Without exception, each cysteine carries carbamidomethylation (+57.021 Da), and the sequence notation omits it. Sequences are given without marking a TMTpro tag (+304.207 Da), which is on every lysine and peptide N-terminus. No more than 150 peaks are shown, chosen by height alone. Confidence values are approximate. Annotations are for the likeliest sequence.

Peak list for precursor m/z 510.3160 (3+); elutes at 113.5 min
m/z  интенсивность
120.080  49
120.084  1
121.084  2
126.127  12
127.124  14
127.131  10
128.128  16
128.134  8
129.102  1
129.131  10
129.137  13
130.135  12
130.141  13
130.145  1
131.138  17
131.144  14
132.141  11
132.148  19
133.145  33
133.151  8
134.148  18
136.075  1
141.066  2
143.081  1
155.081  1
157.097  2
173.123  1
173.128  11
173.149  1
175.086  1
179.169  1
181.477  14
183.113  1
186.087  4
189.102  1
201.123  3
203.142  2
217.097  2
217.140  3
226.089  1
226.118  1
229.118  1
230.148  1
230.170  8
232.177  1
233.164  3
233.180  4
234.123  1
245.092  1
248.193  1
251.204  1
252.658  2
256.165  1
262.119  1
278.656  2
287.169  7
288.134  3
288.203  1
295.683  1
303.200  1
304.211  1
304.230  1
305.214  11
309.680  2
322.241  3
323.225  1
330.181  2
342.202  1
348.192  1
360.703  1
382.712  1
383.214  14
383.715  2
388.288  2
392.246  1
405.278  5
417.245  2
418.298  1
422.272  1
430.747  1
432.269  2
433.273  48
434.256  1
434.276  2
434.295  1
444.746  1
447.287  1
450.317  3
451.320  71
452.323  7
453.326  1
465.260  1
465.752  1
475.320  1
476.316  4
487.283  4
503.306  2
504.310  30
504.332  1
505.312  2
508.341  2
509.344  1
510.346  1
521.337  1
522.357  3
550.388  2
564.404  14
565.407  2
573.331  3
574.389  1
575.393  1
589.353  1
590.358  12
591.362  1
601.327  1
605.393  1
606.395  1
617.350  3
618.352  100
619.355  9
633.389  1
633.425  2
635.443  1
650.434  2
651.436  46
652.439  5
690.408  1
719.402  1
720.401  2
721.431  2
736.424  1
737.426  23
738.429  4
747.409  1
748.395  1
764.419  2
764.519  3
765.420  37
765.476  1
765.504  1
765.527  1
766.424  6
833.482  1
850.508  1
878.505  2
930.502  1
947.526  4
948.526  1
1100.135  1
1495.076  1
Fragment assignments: y1 = 451.320, y2 = 564.404, y3 = 651.436, y4 = 764.519, b1 = 433.273, b2 = 504.310, b3 = 618.352, b4 = 765.420, b5 = 878.505, y1-NH3 = 434.295, y3-H2O = 633.425, y5-H2O++ = 447.287, b2-NH3 = 487.283, b3-NH3 = 601.327, b4-H2O = 747.409, b4-NH3 = 748.395, b6-H2O = 947.526, a1 = 405.278, a2 = 476.316, a3 = 590.358, a4 = 737.426, a5 = 850.508, IS-CO internal = 173.128, IS-H2O internal = 183.113, AN internal = 186.087, IS internal = 201.123, NF-CO internal = 234.123, NF internal = 262.119, FIS-H2O internal = 330.181, FIS internal = 348.192, imm F = 120.080, tag ion = 305.214, tag reporter = 126.127, tag reporter = 127.124, tag reporter = 127.131, tag reporter = 128.128, tag reporter = 128.134, tag reporter = 129.131, tag reporter = 129.137, tag reporter = 130.135, tag reporter = 130.141, tag reporter = 130.145, tag reporter = 131.138, tag reporter = 131.144, tag reporter = 132.141, tag reporter = 132.148, tag reporter = 133.145, tag reporter = 133.151, tag reporter = 134.148, imm F M+1 = 121.084, b1 M+1 = 434.276, y1 M+1 = 452.323, y1 M+2 = 453.326, b2 M+1 = 505.312, y2 M+1 = 565.407, a3 M+1 = 591.362, b3 M+1 = 619.355, y3 M+1 = 652.439, a4 M+1 = 738.429, b6-H2O M+1 = 948.526
Potential peptides:
  QANFISIK (prob. 99%)
PTMs: only the fixed ones; Monoisotopic mass: 1527.9270 Da; Mass error: -0.5 ppm; Bonds covered: 7 of 7; Protein match: Transitional endoplasmic reticulum ATPase (VCP, P55072); Species: Homo sapiens; Precursor neutral mass: 1527.926 Da; Order not fixed by the main ion series: none

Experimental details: Species in the dataset: Homo sapiens and Mus musculus. Urea lysis, reduction and alkylation, methanol-chloroform precipitation, Lys-C/trypsin digestion, TMTpro 16-plex labelling, high-pH reverse-phase fractionation into 20 pooled fractions, LC-MS/MS on an Orbitrap Eclipse. Recorded for this sample: run type: fraction series; material: hippocampus; tmt channels: wild type and Crbn knockout mice (4 each); fraction: 4. Protein digestion was performed with trypsin. For these measurements the instrument was Orbitrap Eclipse and fragmentation was done by HCD.